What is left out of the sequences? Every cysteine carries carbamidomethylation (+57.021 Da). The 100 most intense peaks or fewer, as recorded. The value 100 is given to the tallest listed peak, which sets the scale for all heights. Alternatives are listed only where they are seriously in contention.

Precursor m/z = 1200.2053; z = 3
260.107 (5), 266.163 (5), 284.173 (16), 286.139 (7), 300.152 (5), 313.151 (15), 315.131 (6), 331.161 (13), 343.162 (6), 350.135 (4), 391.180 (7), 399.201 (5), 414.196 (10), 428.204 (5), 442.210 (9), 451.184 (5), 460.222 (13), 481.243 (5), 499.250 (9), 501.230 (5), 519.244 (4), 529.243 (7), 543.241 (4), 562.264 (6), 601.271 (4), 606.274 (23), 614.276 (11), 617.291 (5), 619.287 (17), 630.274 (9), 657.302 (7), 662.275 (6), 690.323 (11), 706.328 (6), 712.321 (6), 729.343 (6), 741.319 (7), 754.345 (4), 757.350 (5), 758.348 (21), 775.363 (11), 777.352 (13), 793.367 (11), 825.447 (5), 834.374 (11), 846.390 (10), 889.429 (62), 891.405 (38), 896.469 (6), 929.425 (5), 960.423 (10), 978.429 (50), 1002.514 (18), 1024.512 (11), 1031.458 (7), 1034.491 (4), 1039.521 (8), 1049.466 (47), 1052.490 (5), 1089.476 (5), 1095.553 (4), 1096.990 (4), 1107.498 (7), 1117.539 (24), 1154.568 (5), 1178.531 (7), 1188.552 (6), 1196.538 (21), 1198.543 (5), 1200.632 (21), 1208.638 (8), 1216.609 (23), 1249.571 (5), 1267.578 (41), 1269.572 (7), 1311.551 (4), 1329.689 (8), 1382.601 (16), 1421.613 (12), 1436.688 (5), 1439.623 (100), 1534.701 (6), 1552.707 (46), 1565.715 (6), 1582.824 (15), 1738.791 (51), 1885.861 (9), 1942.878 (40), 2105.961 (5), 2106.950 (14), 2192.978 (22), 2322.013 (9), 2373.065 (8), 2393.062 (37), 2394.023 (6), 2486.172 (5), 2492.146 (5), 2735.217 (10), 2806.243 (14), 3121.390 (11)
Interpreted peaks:
- 284.173: y2
- 399.201: y3
- 562.264: y4
- 619.287: y5
- 690.323: y6
- 777.352: y7
- 834.374: y8
- 891.405: y9
- 978.429: y10
- 1049.466: y11
- 1196.538: y12
- 1267.578: y13
- 1382.601: y14
- 1439.623: y15
- 1552.707: y16
- 1738.791: y17
- 1885.861: y18
- 1942.878: y19
- 2105.961: y20
- 2192.978: y21
- 1096.990: y21++
- 2322.013: y22
- 2393.062: y23
- 2492.146: y24
- 2735.217: y26
- 2806.243: y27
- 3121.390: y30
- 331.161: b4
- 793.367: b8
- 1107.498: b11
- 266.163: y2-H2O
- 601.271: y5-H2O
- 960.423: y10-H2O
- 1031.458: y11-H2O
- 1178.531: y12-H2O
- 1249.571: y13-H2O
- 1421.613: y15-H2O
- 1534.701: y16-H2O
- 313.151: b4-H2O
- 460.222: b5-H2O
- 662.275: b7-H2O
- 775.363: b8-H2O
- 1089.476: b11-H2O
- 1188.552: b12-H2O
- 286.139: LGD internal
- 315.131: ANE internal
- 343.162: NEV internal
- 350.135: FSD internal
- 391.180: GFW internal
- 451.184: TFSD internal
Top candidate: GTATFSDIANEVAESYGFWLGDAFASGGSAGYDHK 99%
Elemental formula: C161H224N40O55; Explained intensity: 63%; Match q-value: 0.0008; Protein match: NAD-specific glutamate dehydrogenase (gdhB2, A0ABY3Z564); Species: Streptomyces rimosus; Neutral mass: 3597.594 Da; Residues whose order the peaks leave open: G1-T4, S6-I8, N10-E11, H34-K35

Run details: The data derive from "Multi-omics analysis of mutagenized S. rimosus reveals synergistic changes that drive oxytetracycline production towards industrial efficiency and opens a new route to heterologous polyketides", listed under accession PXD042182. In terms of species, the sample is from Streptomyces rimosus subsp. rimosus. Experimental condition: material: cells. Protease for the digest: trypsin. Mass spectrometer used: Q Exactive HF. These are deconvoluted peaks, so an ion of higher charge, the precursor included, can appear at its 1+ m/z.